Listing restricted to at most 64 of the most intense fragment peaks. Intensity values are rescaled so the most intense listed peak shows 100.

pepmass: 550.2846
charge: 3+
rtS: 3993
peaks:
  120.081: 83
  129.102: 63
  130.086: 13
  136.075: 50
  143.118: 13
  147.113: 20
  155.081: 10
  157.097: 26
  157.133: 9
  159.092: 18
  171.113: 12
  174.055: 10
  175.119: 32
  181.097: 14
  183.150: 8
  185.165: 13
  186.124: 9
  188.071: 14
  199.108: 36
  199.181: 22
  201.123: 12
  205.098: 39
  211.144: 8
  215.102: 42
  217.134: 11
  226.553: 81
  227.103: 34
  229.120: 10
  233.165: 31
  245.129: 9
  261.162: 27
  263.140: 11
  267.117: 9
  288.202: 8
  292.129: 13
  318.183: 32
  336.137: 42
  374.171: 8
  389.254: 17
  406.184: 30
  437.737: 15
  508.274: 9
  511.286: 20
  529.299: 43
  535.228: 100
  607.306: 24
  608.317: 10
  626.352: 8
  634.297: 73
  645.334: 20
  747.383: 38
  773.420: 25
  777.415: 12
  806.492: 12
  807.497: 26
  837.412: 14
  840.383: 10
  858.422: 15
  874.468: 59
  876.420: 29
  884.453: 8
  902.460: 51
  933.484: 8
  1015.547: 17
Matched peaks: {"y1": 175.119, "y3": 406.184, "y4": 535.228, "y5": 634.297, "y6": 747.383, "y7": 876.420, "b5": 529.299, "b6": 626.352, "b7": 773.420, "b8": 902.460, "b9": 1015.547, "b9 2+": 508.274, "y7-H2O": 858.422, "b5-H2O": 511.286, "b8-H2O": 884.453, "a8": 874.468, "int PFE": 374.171, "imm. F": 120.081}
Call: KAVETPFELVEC(+57.02)AR
ID confidence: 99%
Matched intensity: 41% | Cleavages seen: 8 of 13 | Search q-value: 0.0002 | Protein: Methenyl tetrahydrofolate cyclohydrolase (Ferpe_1443, H9UDC1) | Stretches of unproven order: K1-T5, C12-A13

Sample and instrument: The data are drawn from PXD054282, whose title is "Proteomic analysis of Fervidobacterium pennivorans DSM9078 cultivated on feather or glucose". Taxonomy: Fervidobacterium pennivorans DSM 9078. Experimental condition: strain: DSM 9078; genome: CP003260. Cleavage enzyme: trypsin. Spectra from Orbitrap Exploris 480.